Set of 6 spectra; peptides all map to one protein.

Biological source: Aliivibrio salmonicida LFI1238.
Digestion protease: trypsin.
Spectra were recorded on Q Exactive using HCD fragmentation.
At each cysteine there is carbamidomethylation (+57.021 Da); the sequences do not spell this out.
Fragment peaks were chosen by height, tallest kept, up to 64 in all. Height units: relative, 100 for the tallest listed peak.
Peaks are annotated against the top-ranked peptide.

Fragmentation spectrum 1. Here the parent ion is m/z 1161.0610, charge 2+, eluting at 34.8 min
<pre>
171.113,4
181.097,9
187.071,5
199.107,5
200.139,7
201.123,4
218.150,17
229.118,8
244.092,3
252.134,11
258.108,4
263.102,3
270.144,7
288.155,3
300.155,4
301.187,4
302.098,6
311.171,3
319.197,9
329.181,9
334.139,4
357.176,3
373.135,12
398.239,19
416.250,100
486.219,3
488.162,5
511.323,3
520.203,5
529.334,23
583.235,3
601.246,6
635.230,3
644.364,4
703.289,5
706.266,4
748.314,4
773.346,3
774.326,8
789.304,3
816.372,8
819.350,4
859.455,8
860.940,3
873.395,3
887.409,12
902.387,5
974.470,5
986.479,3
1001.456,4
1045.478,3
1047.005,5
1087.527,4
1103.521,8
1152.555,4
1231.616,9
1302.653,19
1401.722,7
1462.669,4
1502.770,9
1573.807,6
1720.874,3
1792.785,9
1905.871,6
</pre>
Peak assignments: 218.150 y2+, 319.197 y3+, 416.250 y4+, 529.334 y5+, 644.364 y6+, 859.455 y8+, 974.470 y9+, 1103.521 y10+, 1231.616 y11+, 1302.653 y12+, 1401.722 y13+, 1502.770 y14+, 1573.807 y15+, 1720.874 y16+, 860.940 y16++, 1047.005 y20++, 229.118 b2+, 300.155 b3+, 357.176 b4+, 486.219 b5+, 601.246 b6+, 748.314 b7+, 819.350 b8+, 1462.669 b14+, 1792.785 b17+, 1905.871 b18+, 200.139 y2-H2O+, 301.187 y3-H2O+, 398.239 y4-H2O+, 511.323 y5-H2O+, 583.235 b6-H2O+, 902.387 b9-H2O+, 1001.456 b10-H2O+, 201.123 a2+, 329.181 a4+, 1152.555 prec-NH3++, 171.113 int VA, 181.097 int PT-H2O, 187.071 int DA, 199.107 int PT, 244.092 int QD, 252.134 int PTA-H2O, 258.108 int AGE, 263.102 int DF, 270.144 int PTA, 302.098 int GED, 334.139 int DFA, 373.135 int DAGE
Candidate: LDAGEDFATVAKEDSQDIPTAK
Match confidence: 99%
Close rivals: none close

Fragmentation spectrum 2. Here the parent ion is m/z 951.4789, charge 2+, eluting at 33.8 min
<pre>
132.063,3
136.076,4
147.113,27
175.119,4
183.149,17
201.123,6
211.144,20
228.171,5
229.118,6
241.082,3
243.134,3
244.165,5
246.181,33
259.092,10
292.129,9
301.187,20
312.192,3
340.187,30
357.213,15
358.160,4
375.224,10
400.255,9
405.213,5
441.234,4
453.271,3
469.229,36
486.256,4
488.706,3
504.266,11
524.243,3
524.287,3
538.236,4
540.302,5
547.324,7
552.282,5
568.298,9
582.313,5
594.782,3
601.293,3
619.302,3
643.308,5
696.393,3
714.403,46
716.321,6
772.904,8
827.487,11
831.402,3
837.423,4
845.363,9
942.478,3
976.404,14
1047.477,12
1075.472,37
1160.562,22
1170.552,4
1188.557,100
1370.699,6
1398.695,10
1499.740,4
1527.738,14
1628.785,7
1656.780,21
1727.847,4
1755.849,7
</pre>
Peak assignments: 147.113 y1+, 246.181 y2+, 375.224 y3+, 504.266 y4+, 714.403 y6+, 827.487 y7+, 772.904 y13++, 837.423 y14++, 229.118 b2+, 358.160 b3+, 601.293 b5+, 716.321 b6+, 845.363 b7+, 976.404 b8+, 488.706 b8++, 1075.472 b9+, 538.236 b9++, 1188.557 b10+, 594.782 b10++, 643.308 b11++, 1398.695 b12+, 1527.738 b13+, 1656.780 b14+, 1755.849 b15+, 228.171 y2-H2O+, 357.213 y3-H2O+, 486.256 y4-H2O+, 696.393 y6-H2O+, 1170.552 b10-H2O+, 201.123 a2+, 1047.477 a9+, 1160.562 a10+, 1370.699 a12+, 1499.740 a13+, 1628.785 a14+, 1727.847 a15+, 942.478 prec-H2O++, 183.149 int LP-CO, 211.144 int LP, 241.082 int EE-H2O, 243.134 int LE, 259.092 int EE, 340.187 int PLE, 453.271 int LPLE, 469.229 int PLEE, 568.298 int PLEEV
Candidate: VEESRDEMVLPLEEVK
Match confidence: 99%
Close rivals: none close

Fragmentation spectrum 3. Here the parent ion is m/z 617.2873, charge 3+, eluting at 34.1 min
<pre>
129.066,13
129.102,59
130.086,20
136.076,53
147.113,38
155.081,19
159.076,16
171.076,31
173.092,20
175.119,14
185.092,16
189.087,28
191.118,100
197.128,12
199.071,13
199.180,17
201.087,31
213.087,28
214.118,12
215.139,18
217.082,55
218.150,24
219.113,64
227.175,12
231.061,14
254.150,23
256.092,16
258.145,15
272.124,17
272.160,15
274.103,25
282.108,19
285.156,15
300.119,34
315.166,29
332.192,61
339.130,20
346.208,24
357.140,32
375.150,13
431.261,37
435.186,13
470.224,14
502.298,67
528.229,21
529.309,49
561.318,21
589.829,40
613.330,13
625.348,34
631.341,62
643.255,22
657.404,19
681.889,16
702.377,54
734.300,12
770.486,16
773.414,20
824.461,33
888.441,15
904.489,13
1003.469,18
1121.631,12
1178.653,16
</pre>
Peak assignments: 147.113 y1+, 218.150 y2+, 332.192 y3+, 431.261 y4+, 502.298 y5+, 631.341 y6+, 702.377 y7+, 773.414 y8+, 888.441 y9+, 1003.469 y10+, 219.113 b2+, 435.186 b4+, 734.300 b7+, 129.102 y1-H2O+, 130.086 y1-NH3+, 315.166 y3-NH3+, 613.330 y6-H2O+, 191.118 a2+, 272.124 int AAE, 282.108 int SPD-H2O, 285.156 int AVN, 300.119 int SPD, 528.229 int PDSLD, 643.255 int PDSLDD
Candidate: AFESPDSLDDAAEAVNAK
Match confidence: 99%
Close rivals: none close
Apparently also in the isolation window: TDGTILAGPSIHELVAQK [z=3] - 217.082 b2+, 274.103 b3+, 346.208 y3+, 375.150 b4+, 824.461 y7+, 1121.631 y10+, 1178.653 y11+

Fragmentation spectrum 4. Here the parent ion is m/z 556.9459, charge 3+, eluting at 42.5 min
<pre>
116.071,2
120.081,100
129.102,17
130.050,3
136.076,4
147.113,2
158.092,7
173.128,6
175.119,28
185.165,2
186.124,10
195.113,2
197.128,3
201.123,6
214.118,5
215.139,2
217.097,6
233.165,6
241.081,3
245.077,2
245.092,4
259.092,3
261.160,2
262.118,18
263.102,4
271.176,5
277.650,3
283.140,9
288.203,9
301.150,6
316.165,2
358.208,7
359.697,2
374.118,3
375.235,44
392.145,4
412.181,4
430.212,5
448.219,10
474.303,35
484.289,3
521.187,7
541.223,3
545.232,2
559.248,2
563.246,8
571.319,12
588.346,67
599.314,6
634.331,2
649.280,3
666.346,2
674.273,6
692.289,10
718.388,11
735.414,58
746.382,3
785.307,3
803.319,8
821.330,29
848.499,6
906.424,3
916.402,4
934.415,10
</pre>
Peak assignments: 175.119 y1+, 288.203 y2+, 375.235 y3+, 474.303 y4+, 588.346 y5+, 735.414 y6+, 848.499 y7+, 301.150 b3+, 448.219 b4+, 563.246 b5+, 692.289 b6+, 821.330 b7+, 934.415 b8+, 158.092 y1-NH3+, 271.176 y2-NH3+, 358.208 y3-NH3+, 571.319 y5-NH3+, 718.388 y6-NH3+, 359.697 y6-NH3++, 283.140 b3-H2O+, 430.212 b4-H2O+, 545.232 b5-H2O+, 674.273 b6-H2O+, 803.319 b7-H2O+, 916.402 b8-H2O+, 906.424 a8+, 173.128 int SL-CO, 186.124 int GK, 201.123 int SL, 214.118 int NV, 233.165 int IF-CO, 241.081 int EE-H2O, 245.077 int DE, 259.092 int EE, 261.160 int IF, 262.118 int FN, 263.102 int FD, 374.118 int DEE, 392.145 int FDE, 521.187 int FDEE, 120.081 imm(F)
Candidate: DGKFDEEIFNVSLR
Match confidence: 99%
Close rivals: none close

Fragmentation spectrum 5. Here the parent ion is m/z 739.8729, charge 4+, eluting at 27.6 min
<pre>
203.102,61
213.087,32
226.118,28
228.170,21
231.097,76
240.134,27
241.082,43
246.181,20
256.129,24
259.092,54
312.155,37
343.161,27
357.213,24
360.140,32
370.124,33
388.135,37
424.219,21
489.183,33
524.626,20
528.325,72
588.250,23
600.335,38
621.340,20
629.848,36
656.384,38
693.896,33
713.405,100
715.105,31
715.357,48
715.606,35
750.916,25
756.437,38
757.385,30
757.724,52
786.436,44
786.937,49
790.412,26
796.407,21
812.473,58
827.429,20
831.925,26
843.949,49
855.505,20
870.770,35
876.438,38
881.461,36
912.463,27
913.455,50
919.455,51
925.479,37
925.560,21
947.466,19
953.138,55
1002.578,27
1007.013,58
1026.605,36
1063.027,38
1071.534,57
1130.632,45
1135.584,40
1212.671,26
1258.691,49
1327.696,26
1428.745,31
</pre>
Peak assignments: 246.181 y2+, 600.335 y5+, 756.437 y6+, 855.505 y7+, 1002.578 y8+, 1130.632 y9+, 1258.691 y10+, 629.848 y10++, 693.896 y11++, 750.916 y12++, 786.436 y13++, 524.626 y13+++, 843.949 y14++, 925.479 y15++, 1007.013 y16++, 1071.534 y17++, 1135.584 y18++, 757.385 y18+++, 790.412 y19+++, 876.438 y21+++, 919.455 y22+++, 953.138 y23+++, 715.105 y23++++, 588.250 b5+, 228.170 y2-H2O+, 357.213 y3-NH3+, 621.340 y10-NH3++, 1063.027 y17-NH3++, 312.155 b3-H2O+, 203.102 int TE-CO, 213.087 int TE-H2O, 231.097 int TE, 241.082 int EE-H2O, 259.092 int EE, 360.140 int TEE, 370.124 int EEE-H2O, 388.135 int EEE, 489.183 int TEEE, 715.357 y23++++ M+1, 715.606 y23++++ M+2, 757.724 y18+++ M+1, 786.937 y13++ M+1
Candidate: VTEEEVKEYYDANKQQFVRPEQVK
Match confidence: 99%
Close rivals: none close

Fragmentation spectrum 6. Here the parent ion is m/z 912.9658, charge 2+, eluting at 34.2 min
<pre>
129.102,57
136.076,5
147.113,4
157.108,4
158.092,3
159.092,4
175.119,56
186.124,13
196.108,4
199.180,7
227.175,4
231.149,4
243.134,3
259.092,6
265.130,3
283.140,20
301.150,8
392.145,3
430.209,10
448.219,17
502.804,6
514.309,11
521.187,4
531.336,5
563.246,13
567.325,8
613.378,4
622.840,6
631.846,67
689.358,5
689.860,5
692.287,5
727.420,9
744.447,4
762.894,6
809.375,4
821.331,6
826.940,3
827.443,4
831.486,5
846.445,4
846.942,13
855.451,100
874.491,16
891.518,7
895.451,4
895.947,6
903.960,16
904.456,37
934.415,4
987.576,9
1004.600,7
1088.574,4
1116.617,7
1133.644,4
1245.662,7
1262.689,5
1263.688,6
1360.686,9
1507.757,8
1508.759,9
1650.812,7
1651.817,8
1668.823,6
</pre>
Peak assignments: 175.119 y1+, 531.336 y4+, 744.447 y6+, 891.518 y7+, 1004.600 y8+, 502.804 y8++, 1133.644 y9+, 567.325 y9++, 1262.689 y10+, 631.846 y10++, 689.358 y11++, 762.894 y12++, 826.940 y13++, 855.451 y14++, 301.150 b3+, 448.219 b4+, 563.246 b5+, 692.287 b6+, 821.331 b7+, 934.415 b8+, 1650.812 b14+, 157.108 y1-H2O+, 158.092 y1-NH3+, 514.309 y4-NH3+, 613.378 y5-NH3+, 727.420 y6-NH3+, 874.491 y7-NH3+, 987.576 y8-NH3+, 1116.617 y9-NH3+, 1245.662 y10-NH3+, 622.840 y10-H2O++, 1360.686 y11-NH3+, 1507.757 y12-NH3+, 846.445 y14-H2O++, 846.942 y14-NH3++, 283.140 b3-H2O+, 430.209 b4-H2O+, 903.960 prec-H2O++, 904.456 prec-NH3++, 186.124 int GK, 243.134 int EI, 259.092 int EE, 392.145 int FDE, 521.187 int FDEE, 689.860 y11++ M+1, 827.443 y13++ M+1, 1263.688 y10+ M+1, 1508.759 y12-NH3+ M+1, 1651.817 b14+ M+1
Candidate: DGKFDEEIFNVSLRR
Match confidence: 99%
Close rivals: none close

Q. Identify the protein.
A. Periplasmic chaperone PpiD (VSAL_I0823, B6EHK8).

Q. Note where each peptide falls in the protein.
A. DGKFDEEIFNVSLR (130-143), DGKFDEEIFNVSLRR (130-144), VTEEEVKEYYDANKQQFVRPEQVK (209-232), LDAGEDFATVAKEDSQDIPTAK (292-313), AFESPDSLDDAAEAVNAK (400-417), VEESRDEMVLPLEEVK (469-484).

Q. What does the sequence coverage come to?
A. The coverage comes to 95 of 618 residues, or 15%.